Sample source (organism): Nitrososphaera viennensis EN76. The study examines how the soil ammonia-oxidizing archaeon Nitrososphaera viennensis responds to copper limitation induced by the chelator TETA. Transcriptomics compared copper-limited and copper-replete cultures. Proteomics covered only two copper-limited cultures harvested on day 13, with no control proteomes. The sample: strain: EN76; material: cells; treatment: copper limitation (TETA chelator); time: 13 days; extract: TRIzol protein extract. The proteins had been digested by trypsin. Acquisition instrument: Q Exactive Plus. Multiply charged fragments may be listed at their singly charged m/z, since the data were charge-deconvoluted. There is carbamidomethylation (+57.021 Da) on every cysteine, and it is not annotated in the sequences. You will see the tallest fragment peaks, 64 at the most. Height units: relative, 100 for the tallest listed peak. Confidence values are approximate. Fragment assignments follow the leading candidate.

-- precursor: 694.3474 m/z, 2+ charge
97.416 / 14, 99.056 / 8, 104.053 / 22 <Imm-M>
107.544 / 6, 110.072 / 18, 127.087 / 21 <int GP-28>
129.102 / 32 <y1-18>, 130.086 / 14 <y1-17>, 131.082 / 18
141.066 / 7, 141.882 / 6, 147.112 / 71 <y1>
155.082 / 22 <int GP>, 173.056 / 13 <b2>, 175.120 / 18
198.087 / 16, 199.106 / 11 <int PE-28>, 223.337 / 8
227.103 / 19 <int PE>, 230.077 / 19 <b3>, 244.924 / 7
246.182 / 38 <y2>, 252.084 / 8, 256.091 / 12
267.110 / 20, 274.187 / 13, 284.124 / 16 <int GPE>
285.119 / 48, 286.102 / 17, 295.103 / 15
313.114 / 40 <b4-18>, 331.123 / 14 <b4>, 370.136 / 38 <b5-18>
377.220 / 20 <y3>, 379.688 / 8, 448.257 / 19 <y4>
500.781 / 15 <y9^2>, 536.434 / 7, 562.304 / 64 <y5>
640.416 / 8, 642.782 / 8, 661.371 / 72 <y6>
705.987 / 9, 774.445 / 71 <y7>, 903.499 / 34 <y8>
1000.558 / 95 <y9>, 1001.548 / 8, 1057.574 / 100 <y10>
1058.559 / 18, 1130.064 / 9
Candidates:
- GDGTGPELVNAMVK | 0.99
Modifications: none; Theoretical neutral mass: 1386.6813 Da; Explained intensity: 72%; Source protein: Putative isocitrate/isopropylmalate dehydrogenase (icd, A0A060HKT0); Residues: 12-25; Species: Nitrososphaera viennensis; Measured neutral mass: 1386.680 Da; Stretches of unproven order: G1-D2